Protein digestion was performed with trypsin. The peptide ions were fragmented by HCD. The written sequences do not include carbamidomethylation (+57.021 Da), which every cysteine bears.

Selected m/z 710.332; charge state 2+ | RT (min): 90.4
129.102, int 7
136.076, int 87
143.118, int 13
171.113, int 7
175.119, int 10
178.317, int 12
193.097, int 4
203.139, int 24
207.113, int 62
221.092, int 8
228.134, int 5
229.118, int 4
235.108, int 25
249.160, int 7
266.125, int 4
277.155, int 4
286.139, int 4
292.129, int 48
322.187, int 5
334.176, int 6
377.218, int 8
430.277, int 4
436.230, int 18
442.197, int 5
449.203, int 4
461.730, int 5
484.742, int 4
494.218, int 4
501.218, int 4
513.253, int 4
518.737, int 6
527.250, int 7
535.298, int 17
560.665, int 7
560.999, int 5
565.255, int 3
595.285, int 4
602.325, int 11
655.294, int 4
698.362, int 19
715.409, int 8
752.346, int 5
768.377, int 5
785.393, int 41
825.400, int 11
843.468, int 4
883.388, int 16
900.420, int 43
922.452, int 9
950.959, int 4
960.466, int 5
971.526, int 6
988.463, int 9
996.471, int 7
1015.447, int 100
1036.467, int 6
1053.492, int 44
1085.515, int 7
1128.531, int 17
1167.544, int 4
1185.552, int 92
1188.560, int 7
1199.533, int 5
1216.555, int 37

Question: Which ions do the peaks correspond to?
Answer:
ion	m/z
Imm-Y	136.076
GL-28 internal	143.118
GL internal	171.113
y1	175.119
YG-28 internal	193.097
a2	207.113
YG internal	221.092
LD internal	229.118
b2	235.108
GLD internal	286.139
b3	292.129
y2	322.187
YGL internal	334.176
y3	436.230
y7-17^2	442.197
YGLD internal	449.203
y4	535.298
y5	698.362
y6	785.393
y7-17	883.388
y7	900.420
y8	1015.447
y9	1128.531
y10-18	1167.544
y10	1185.552

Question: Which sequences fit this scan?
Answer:
#1 AYGLDDSYVNFR | 99%